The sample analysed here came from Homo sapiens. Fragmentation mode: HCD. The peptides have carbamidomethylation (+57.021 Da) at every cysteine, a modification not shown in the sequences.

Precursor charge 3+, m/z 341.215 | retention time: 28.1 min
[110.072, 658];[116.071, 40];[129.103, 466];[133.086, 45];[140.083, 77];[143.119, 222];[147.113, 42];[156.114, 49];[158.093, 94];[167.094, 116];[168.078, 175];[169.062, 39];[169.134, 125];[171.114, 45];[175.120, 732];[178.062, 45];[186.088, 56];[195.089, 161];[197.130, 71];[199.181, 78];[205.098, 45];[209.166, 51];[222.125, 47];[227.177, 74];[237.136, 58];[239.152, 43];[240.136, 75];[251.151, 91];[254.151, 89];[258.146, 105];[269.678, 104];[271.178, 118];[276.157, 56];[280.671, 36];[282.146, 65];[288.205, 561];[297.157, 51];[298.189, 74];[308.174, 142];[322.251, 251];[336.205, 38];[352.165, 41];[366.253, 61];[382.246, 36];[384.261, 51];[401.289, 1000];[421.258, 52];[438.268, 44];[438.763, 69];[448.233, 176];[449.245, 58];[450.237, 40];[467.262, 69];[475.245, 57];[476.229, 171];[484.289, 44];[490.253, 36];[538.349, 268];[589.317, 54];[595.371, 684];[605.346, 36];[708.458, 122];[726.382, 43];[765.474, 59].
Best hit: KQGIGHLLR
Est. probability: 0.99
Alternative assignments: none
Modifications: none; Molecular formula: C45H80N16O11; Protein's organism: Homo sapiens; Measured neutral mass: 1020.623 Da; Residues the ladder does not order: K1-Q2
Fragment assignments: 110.072 imm. H, 143.119 int(GI-28), 158.093 y1-17, 167.094 int(GH-28), 171.114 int(GI), 175.120 y1, 186.088 int(QG), 195.089 int(GH), 199.181 int(LL-28), 227.177 int(LL), 239.152 b2-18, 240.136 b2-17, 251.151 int(HL), 269.678 y4(2+), 271.178 y2-17, 288.205 y2, 297.157 b3-17, 298.189 y5(2+), 308.174 int(IGH), 384.261 y3-17, 401.289 y3, 421.258 int(IGHL), 438.763 y8-17(2+), 467.262 b5-17, 484.289 b5, 538.349 y4, 595.371 y5, 708.458 y6, 765.474 y7